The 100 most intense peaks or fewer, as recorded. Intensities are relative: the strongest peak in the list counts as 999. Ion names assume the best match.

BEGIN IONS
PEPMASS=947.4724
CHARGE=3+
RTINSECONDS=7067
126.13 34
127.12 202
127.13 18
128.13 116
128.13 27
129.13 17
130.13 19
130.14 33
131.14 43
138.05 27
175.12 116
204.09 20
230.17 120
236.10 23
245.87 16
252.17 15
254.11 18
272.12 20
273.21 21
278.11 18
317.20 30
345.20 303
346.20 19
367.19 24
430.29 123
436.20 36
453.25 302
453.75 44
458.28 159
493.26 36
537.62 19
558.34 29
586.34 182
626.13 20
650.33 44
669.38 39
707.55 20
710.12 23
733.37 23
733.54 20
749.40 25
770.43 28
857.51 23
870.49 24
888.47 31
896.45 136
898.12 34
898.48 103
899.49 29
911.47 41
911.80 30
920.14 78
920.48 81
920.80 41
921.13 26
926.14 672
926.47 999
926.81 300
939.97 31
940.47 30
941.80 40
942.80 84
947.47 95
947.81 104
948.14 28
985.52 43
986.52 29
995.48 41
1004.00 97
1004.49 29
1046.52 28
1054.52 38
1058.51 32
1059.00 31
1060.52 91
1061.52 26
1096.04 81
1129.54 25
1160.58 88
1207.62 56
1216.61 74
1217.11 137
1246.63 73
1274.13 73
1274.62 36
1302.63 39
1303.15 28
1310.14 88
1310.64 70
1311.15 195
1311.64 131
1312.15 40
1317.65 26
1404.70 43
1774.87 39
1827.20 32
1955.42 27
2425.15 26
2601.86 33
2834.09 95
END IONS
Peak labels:
reporter: 126.13
reporter: 127.12
reporter: 127.13
reporter: 128.13
reporter: 128.13
reporter: 129.13
reporter: 130.13
reporter: 130.14
reporter: 131.14
y(1): 175.12
intact tag: 230.17
int. SPS-H2O: 254.11
int. SPS: 272.12
a(1): 317.20
b(1): 345.20
b(1) isotope: 346.20
a(2): 430.29
y(3): 436.20
y(7)^2+: 453.25
y(7)^2+ isotope: 453.75
b(2): 458.28
a(3): 558.34
b(3): 586.34
y(5): 650.33
b(4)-CH4SO: 669.38
b(4): 733.37
y(6): 749.40
b(5)-CH4SO: 770.43
y(7)-NH3: 888.47
y(17)^2+: 896.45
b(6)-CH4SO: 898.48
b(6)-CH4SO isotope: 899.49
prec-CH4SO^3+: 926.14
prec-CH4SO^3+ isotope: 926.47
prec-CH4SO^3+ 2nd isotope: 926.81
y(18)^2+: 939.97
y(18)^2+ isotope: 940.47
prec-NH3^3+: 941.80
prec^3+: 947.47
prec^3+ isotope: 947.81
prec^3+ 2nd isotope: 948.14
b(7)-CH4SO: 985.52
b(7)-CH4SO isotope: 986.52
y(19)-NH3^2+: 995.48
y(19)^2+: 1004.00
y(19)^2+ isotope: 1004.49
b(18)^2+: 1046.52
y(20)^2+: 1054.52
y(9)-NH3: 1060.52
y(9)-NH3 isotope: 1061.52
b(19)^2+: 1096.04
b(8)-NH3: 1129.54
y(11)-NH3: 1246.63
y(12)-NH3: 1317.65
y(13)-NH3: 1404.70
y(17)-NH3: 1774.87
Suggested sequence: (tmt)-DIQM(ox)TQSPSSVSASVGDRVTITC(cam)R, probability 99%
Precursor error: -1.9 ppm
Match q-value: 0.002
Measured neutral mass: 2839.395 Da
Order not shown by the fragments: P8-D17, T20-I21, T22-C23

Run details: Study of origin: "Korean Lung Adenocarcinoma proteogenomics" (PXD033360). Biological source: Homo sapiens. Sample conditions: material: lung tissue; clinical group: never-smoker lung adenocarcinoma without EGFR or ALK alteration; extract: tryptic peptides, high-pH reversed-phase fraction, global proteome; fraction: 4. The peptides result from digestion with trypsin. The mass spectrometer used was Q Exactive, with HCD as the fragmentation method.